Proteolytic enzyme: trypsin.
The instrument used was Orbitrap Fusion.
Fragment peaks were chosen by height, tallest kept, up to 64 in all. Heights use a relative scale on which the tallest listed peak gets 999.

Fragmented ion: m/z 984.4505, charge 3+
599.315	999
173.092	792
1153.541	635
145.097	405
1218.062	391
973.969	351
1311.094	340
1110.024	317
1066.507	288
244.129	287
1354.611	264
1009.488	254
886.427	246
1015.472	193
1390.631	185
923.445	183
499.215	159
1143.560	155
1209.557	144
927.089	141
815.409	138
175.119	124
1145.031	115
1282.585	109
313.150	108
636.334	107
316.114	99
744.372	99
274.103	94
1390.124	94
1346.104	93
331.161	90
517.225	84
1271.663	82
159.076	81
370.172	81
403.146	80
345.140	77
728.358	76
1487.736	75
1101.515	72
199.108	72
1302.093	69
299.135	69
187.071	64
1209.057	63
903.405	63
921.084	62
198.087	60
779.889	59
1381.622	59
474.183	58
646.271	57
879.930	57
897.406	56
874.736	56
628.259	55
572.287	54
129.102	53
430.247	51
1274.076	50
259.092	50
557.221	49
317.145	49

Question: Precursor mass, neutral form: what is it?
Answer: It comes to 2950.330 Da, via (m/z − 1.00728) × 3.

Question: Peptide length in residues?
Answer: It contains 29 residues.

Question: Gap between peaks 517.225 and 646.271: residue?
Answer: Between the peaks lies a gap of 129.046, matching glutamate (E), for which the residue mass is 129.043.

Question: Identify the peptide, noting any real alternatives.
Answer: {"TAASGEESSNATSEAASEKKEGTEPPTER": "99%"}

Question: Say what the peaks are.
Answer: 145.097 (a2), 159.076 (internal AS), 173.092 (b2), 175.119 (y1), 187.071 (internal GE), 199.108 (internal PT), 244.129 (b3), 259.092 (internal EE), 274.103 (internal SGE), 313.150 (b4-H2O), 316.114 (internal GEE), 331.161 (b4), 345.140 (internal ASGE), 370.172 (b5-H2O), 403.146 (internal SGEE), 499.215 (b6-H2O), 517.225 (b6), 572.287 (y10²⁺), 599.315 (y5), 628.259 (b7-H2O), 636.334 (y11²⁺), 646.271 (b7), 728.358 (y6), 744.372 (y13²⁺), 779.889 (y14²⁺), 815.409 (y15²⁺), 879.930 (y16²⁺), 886.427 (y8), 903.405 (y26³⁺), 923.445 (y17²⁺), 927.089 (y27³⁺), 973.969 (y18²⁺), 1009.488 (y19²⁺), 1015.472 (y9), 1066.507 (y20²⁺), 1101.515 (y21-NH3²⁺), 1110.024 (y21²⁺), 1143.560 (y10), 1145.031 (y22-NH3²⁺), 1153.541 (y22²⁺), 1209.057 (y23-H2O²⁺), 1209.557 (y23-NH3²⁺), 1218.062 (y23²⁺), 1271.663 (y11), 1274.076 (b26²⁺), 1282.585 (y24²⁺), 1302.093 (y25-H2O²⁺), 1311.094 (y25²⁺), 1346.104 (y26-NH3²⁺), 1354.611 (y26²⁺), 1381.622 (y27-NH3²⁺), 1390.124 (y27²⁺), 1390.631 (y27²⁺ iso1), 1487.736 (y13)